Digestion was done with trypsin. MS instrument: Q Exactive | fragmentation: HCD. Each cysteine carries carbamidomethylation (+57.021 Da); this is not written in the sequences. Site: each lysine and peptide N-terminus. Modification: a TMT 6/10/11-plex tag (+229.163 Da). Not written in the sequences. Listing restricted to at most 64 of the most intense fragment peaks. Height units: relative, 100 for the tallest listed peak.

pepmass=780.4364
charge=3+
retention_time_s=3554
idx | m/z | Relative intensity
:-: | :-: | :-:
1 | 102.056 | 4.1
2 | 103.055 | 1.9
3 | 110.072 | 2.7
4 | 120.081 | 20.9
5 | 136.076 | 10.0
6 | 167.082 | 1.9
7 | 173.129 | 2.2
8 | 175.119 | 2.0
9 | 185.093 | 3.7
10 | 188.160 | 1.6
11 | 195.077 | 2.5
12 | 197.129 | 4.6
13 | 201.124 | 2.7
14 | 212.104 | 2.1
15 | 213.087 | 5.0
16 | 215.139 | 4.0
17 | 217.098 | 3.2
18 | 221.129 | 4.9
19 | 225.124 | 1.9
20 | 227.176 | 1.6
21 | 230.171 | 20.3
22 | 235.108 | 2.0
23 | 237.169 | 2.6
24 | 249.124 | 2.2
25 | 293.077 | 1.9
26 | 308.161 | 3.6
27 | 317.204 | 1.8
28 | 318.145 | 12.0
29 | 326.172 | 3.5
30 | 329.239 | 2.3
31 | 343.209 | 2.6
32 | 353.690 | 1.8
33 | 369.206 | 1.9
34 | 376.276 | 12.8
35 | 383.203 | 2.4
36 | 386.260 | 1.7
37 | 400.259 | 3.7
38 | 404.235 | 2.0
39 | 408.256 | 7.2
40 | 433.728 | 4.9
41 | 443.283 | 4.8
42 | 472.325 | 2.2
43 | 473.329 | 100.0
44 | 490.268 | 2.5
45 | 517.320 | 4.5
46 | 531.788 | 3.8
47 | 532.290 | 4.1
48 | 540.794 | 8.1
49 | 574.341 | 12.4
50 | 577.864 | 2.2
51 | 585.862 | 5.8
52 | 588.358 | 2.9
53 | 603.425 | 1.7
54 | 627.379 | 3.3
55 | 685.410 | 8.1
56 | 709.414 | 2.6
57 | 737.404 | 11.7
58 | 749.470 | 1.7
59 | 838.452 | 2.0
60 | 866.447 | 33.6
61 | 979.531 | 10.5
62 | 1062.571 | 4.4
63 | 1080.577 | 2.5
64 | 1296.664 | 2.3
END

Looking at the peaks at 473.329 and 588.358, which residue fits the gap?
Subtraction gives 115.029, which matches the residue mass of aspartate (D) (115.027).

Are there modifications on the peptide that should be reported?
No, there is none to report.

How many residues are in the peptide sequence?
Number of residues: 17.

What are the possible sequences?
SSLGYEITFSLLNPDPK - 99%

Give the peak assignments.
mz,ion
102.056,imm. E
120.081,imm. F
136.076,imm. Y
173.129,internal SL-28
185.093,internal PD-28
197.129,internal IT-18
201.124,internal SL
212.104,internal NP
213.087,internal PD
215.139,internal IT
217.098,internal FS-18
221.129,internal TF-28
227.176,internal LL
230.171,tag ion
235.108,internal FS
237.169,y2^2+
249.124,internal TF
317.204,b1
343.209,y4^2+
376.276,y1
404.235,b2
473.329,y2
517.320,b3
574.341,b4
588.358,y3
685.410,y4
709.414,a5
737.404,b5
838.452,a6
866.447,b6
979.531,b7
1062.571,b8-18
1080.577,b8
1296.664,b10-18

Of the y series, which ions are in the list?
y1, y2, y3 and y4.

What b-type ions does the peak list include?
b1, b2, b3, b4, b5, b6, b7 and b8.